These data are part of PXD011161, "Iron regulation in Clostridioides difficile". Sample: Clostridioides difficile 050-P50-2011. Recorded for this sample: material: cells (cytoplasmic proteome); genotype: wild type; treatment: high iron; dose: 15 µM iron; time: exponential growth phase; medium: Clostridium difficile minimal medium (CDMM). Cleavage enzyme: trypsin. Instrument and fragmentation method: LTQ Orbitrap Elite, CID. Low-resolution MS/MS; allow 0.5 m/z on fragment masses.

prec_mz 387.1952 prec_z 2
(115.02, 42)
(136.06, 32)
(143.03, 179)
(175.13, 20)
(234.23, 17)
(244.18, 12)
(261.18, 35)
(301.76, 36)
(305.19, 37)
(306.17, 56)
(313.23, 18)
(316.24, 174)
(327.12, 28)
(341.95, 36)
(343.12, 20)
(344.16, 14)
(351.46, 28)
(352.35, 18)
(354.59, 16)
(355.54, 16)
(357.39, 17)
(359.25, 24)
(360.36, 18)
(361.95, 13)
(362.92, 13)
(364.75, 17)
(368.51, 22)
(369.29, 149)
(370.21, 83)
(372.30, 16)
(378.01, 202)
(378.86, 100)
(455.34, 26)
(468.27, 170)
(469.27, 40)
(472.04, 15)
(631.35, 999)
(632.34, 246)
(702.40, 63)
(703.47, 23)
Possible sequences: {"AAYYASK": "medium", "AAYYSAK": "very low"}
Precursor neutral mass: 772.376 Da
Matched peaks (top candidate): y3 +ASK 305.19, y4 +Y 468.27, y5 +Y 631.35, y5²⁺ 316.24, y6 +A 702.40, b2 +AA 143.03, b3 +Y 306.17, b4 +Y 469.27, a2 115.02, precursor-H2O²⁺ 378.01, immonium Y 136.06, y5 isotope 632.34, y6 isotope 703.47